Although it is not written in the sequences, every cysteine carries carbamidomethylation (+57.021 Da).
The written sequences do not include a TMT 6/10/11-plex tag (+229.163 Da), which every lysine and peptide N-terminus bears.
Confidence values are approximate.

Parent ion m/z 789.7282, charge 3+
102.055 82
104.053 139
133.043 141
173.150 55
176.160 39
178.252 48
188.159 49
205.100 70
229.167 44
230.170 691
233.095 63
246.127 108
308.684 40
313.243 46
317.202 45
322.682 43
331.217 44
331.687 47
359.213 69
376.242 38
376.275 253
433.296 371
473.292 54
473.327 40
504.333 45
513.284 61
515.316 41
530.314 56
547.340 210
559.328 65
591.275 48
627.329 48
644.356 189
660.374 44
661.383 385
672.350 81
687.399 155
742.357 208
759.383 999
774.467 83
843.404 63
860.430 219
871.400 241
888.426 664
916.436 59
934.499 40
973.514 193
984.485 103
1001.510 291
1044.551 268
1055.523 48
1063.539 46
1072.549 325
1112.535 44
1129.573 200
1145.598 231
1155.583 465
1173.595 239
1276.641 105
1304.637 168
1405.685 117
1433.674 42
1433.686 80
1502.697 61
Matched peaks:
  376.275 y1
  433.296 y2
  547.340 y3
  661.383 y4
  774.467 y5
  934.499 y6
  1063.539 y7
  359.213 b1
  515.316 b2
  644.356 b3
  322.682 b3++
  759.383 b4
  888.426 b5
  1001.510 b6
  1072.549 b7
  1173.595 b8
  1304.637 b9
  1433.674 b10
  530.314 y3-NH3
  627.329 b3-NH3
  742.357 b4-NH3
  871.400 b5-NH3
  984.485 b6-NH3
  1055.523 b7-NH3
  1155.583 b8-H2O
  331.217 a1
  860.430 a5
  973.514 a6
  1044.551 a7
  1145.598 a8
  1276.641 a9
  1405.685 a10
  205.100 int TM-CO
  233.095 int TM
  102.055 imm. E
  104.053 imm. M
  133.043 imm. C(cam)
  230.170 cleaved tag
Peptide call: EREDEIATMECINNGK (very strong, 99%)
Modified residues: only the fixed ones; Molecular formula: C91[13C]8H165N25[15N]2O35S2; Monoisotopic mass: 2366.1612 Da; Bond coverage: 15 of 15; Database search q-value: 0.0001; Taxon: Homo sapiens; Precursor neutral mass: 2366.163 Da; Order taken from the database: none

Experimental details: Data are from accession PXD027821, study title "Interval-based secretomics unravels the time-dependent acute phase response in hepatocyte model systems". organism=Homo sapiens. Secretomes dried, processed by SP3, digested with trypsin/LysC, TMT-labelled, pooled, high-pH reversed-phase fractionated into 8 fractions; nanoLC C18 50 cm, DDA on Q Exactive Plus or Orbitrap Fusion Lumos. Sample details: material: secretome (cell culture supernatant). For digestion, trypsin was used.